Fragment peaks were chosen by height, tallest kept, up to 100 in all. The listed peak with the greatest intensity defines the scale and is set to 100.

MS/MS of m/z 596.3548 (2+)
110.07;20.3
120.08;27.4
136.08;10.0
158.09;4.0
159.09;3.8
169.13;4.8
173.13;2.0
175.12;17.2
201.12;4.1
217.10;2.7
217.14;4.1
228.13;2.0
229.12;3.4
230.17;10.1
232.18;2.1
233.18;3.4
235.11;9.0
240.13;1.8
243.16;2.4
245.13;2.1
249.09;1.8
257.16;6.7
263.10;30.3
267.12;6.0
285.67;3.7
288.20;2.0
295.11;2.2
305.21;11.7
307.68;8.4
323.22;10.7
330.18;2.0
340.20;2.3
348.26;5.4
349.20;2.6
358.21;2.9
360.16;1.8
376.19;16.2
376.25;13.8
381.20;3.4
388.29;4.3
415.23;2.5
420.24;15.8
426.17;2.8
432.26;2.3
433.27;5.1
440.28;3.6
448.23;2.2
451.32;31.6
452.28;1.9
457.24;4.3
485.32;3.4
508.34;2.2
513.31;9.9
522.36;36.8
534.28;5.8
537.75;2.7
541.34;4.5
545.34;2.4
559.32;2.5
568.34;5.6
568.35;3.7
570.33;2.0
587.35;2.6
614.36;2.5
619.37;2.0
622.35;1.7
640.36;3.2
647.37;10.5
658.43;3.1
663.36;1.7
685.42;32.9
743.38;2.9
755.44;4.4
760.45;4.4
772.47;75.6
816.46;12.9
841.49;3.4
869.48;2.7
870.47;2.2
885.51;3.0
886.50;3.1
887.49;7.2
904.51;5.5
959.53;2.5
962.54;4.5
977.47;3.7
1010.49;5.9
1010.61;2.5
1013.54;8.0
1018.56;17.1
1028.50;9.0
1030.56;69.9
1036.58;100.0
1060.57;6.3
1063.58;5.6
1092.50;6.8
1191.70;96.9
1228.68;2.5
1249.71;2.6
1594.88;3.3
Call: (+304.21)-N(+0.98)NLLGSLR
Certainty: high
Formula: C45[13C]7H91N13[15N]2O16 | Calculated monoisotopic mass: 1190.6944 Da | Precursor error: +0.6 ppm | Cleavages seen: 6 of 7 | Neutral mass: 1190.695 Da
Ion assignments: 158.09 y1-NH3, 175.12 y1, 288.20 y2, 305.21 whole tag, 358.21 y3-NH3, 415.23 y4-NH3, 420.24 b1, 432.26 y4, 534.28 b2, 545.34 y5, 587.35 precursor-H2O(2+), 619.37 a3, 647.37 b3, 658.43 y6, 755.44 y7-NH3, 760.45 b4, 772.47 y7, 886.50 b6-H2O, 904.51 b6, 1191.70 precursor

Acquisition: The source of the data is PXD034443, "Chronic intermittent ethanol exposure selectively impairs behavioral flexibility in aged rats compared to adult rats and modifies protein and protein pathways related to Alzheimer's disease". Sample from Rattus norvegicus. Sample details: material: hippocampus; time: young adult (8 weeks old at start); tmt mix: ethanol gavage and water gavage rats; fraction: 4. Proteins were cut into peptides with trypsin. Acquired on Q Exactive HF.